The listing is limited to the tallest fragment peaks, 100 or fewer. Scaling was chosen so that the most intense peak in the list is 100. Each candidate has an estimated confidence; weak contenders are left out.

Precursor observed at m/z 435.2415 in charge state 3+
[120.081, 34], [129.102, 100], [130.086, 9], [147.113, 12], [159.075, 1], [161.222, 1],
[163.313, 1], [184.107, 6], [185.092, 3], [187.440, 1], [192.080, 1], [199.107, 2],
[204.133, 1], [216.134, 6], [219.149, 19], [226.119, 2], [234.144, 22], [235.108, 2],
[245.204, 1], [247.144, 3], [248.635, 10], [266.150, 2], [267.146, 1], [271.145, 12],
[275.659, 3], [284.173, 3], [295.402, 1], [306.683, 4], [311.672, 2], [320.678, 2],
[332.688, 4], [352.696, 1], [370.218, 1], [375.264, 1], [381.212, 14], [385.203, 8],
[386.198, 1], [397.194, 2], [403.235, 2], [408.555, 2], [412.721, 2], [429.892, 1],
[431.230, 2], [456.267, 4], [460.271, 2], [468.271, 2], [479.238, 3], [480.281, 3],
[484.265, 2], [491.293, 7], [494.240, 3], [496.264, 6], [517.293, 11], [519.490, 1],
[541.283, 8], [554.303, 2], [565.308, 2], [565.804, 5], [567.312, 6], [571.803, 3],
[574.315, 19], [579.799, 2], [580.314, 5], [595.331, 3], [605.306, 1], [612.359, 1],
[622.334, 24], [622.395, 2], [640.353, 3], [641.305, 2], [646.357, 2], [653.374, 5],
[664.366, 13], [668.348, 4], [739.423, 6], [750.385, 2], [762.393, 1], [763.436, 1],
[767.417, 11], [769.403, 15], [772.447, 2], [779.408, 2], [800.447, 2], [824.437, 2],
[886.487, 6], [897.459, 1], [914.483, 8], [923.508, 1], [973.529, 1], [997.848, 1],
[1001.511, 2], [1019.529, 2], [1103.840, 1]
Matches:
#1 [Carbamidomethyl]-VNNRVPSVFSK (0.85)
Modifications: carbamidomethylation on the N-terminus; Mass error: -1.4 ppm; Protein: Small ribosomal subunit protein uS4 (LOC113502023, A0A7E5WFJ6); Location: 2-12; Measured neutral mass: 1302.703 Da
Ions assigned:
y1	147.113
y2	234.144
y3	381.212
y4	480.281
y5	567.312
y6	664.366
y6^2	332.688
y7	763.436
y8^2	460.271
y9^2	517.293
y10^2	574.315
b4	541.283
b5	640.353
b5^2	320.678
b7	824.437
b7^2	412.721
b8	923.508
y1-17	130.086
y2-18	216.134
y6-18	646.357
y10-18^2	565.308
y10-17^2	565.804
b5-18^2	311.672
a1	129.102
a5	612.359
internal-PS	185.092
internal-VF-28	219.149
internal-FS	235.108
internal-VF	247.144
internal-NRV	370.218
internal-PSVF	431.230
internal-NNRV	484.265
immonium F	120.081

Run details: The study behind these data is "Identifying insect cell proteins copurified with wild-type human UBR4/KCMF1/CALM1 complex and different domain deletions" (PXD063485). The biological source of the sample is Trichoplusia ni. Sample conditions: strain: High Five cells; material: purified recombinant human UBR4/KCMF1/CALM1 complex with copurified insect proteins; extract: HisTrap affinity and size-exclusion purification. For digestion, trypsin was used. Note that the data were acquired on Orbitrap Exploris 480 with HCD fragmentation.